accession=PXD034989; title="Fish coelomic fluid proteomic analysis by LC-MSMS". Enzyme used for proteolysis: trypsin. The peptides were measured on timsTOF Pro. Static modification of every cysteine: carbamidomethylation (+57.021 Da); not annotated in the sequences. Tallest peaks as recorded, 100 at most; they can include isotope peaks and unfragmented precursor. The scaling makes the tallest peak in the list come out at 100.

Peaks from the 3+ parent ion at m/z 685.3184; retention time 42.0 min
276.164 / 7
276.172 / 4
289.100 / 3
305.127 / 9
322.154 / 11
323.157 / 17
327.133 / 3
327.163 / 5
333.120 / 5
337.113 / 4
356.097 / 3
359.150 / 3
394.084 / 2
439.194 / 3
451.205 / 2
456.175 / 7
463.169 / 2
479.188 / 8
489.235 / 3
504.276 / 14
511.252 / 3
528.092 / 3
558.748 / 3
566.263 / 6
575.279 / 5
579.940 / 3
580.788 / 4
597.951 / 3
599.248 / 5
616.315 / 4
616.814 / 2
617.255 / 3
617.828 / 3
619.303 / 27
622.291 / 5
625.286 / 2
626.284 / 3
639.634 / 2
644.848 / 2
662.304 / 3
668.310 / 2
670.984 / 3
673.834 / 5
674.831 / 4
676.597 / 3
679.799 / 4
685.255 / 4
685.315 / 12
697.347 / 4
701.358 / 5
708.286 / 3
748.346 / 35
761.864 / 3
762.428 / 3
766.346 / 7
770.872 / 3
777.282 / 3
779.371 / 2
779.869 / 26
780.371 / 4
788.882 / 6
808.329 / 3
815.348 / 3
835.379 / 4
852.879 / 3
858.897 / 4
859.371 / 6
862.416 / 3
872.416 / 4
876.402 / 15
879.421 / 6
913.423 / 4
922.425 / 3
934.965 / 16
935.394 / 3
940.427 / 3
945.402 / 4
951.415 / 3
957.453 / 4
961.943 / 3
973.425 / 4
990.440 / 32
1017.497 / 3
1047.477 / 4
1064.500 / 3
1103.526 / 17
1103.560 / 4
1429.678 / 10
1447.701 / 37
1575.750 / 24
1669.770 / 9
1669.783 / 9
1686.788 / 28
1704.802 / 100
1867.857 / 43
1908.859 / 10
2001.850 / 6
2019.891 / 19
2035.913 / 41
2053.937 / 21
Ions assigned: y2 (276.164) | a2 (322.154) | b3 (479.188) | y4 (504.276) | y10^2 (616.315) | y10^2 iso1 (616.814) | y5 (619.303) | y11^2 (673.834) | precursor^3 (685.315) | b5 (708.286) | y6 (748.346) | y13-18^2 (779.371) | y13-17^2 (779.869) | y13-17^2 iso1 (780.371) | y7-17 (859.371) | y7 (876.402) | b15^2 (940.427) | b7 (951.415) | y8-17 (973.425) | y8 (990.440) | b8-17 (1047.477) | b8 (1064.500) | y9 (1103.526) | y12-18 (1429.678) | y12 (1447.701) | y13 (1575.750) | y14-18 (1686.788) | y14 (1704.802) | y15 (1867.857) | precursor (2053.937)
Peptide: WYEQTDKINQEDLDTR 0.99
Mass error: -2.7 ppm | Share of listed intensity explained: 59% | Cleavages seen: 14 of 15 | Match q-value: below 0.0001 | Residues whose order the peaks leave open: L13-D14